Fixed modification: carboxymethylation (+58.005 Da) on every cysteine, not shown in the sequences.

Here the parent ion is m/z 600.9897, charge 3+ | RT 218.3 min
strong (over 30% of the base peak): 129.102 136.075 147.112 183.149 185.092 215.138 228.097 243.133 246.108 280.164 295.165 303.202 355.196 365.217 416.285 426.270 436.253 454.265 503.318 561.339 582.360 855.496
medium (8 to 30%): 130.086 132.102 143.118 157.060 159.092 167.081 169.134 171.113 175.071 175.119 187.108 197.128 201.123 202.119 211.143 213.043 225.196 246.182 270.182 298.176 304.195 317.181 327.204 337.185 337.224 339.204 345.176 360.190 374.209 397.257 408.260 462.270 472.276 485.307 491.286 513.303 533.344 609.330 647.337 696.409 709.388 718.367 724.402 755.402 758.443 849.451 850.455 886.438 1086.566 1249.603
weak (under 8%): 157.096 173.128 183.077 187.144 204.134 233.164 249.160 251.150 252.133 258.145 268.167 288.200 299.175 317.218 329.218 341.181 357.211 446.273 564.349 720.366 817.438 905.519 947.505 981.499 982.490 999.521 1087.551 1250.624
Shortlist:
1. IEVPLYSLMEQTHLK [almost certain]
Modified residues: none; Chemical formula: C82H133N19O24S; Monoisotopic mass: 1799.9492 Da; Matched intensity: 17%; Bonds covered: 8 of 14; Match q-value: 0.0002; From protein: Heat shock protein 105 kDa (HSPH1, F7IPT8); Protein's organism: Callithrix jacchus
Identified fragments: 129.102 -> y1-H2O, 130.086 -> y1-NH3, 136.075 -> imm. Y, 147.112 -> y1, 215.138 -> a2, 243.133 -> b2, 397.257 -> y3, 609.330 -> y5-NH3, 755.402 -> y6, 886.438 -> y7, 982.490 -> y8-NH3, 999.521 -> y8, 1086.566 -> y9, 1249.603 -> y10

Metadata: The study's record names Callithrix jacchus and Mus musculus. Experimental condition: health: normal; time: adult; extract: postsynaptic density fraction. For digestion, trypsin was used. Acquisition: HCD on Q Exactive HF-X.